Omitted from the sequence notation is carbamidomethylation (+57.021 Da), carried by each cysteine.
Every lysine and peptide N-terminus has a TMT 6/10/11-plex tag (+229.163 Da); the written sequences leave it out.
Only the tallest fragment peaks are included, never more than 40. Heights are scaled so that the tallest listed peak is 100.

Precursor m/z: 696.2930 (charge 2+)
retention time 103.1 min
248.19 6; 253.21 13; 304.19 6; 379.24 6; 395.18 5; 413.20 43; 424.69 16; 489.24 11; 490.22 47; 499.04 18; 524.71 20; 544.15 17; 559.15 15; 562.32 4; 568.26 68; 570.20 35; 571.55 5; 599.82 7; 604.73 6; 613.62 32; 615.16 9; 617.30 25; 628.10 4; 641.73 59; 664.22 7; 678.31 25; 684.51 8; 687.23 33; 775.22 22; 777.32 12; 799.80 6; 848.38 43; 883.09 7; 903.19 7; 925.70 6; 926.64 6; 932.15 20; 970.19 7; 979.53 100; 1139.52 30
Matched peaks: 253.21 (y2), 413.20 (y3), 544.15 (y4), 615.16 (y5), 775.22 (y6), 903.19 (y7), 489.24 (b2), 617.30 (b3), 777.32 (b4), 848.38 (b5), 979.53 (b6), 1139.52 (b7), 395.18 (y3-H2O), 687.23 (p-H2O++)
Best match: CVQCAMCSF
Confidence in the match: very high, 99%
Other candidates: nothing close
Monoisotopic mass: 1390.5705 Da
Bonds covered: 6 of 8
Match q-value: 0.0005
Order taken from the database: C1-V2, S8-F9

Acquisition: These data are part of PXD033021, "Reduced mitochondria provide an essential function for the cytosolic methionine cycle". Species: Paratrimastix pyriformis. The sample: material: cells; tmt channels: differential centrifugation subcellular fractions (LOPIT). Digestion of the proteins employed trypsin. How were the spectra acquired? On Orbitrap Fusion, using CID. Fragment tolerance: 0.5 m/z.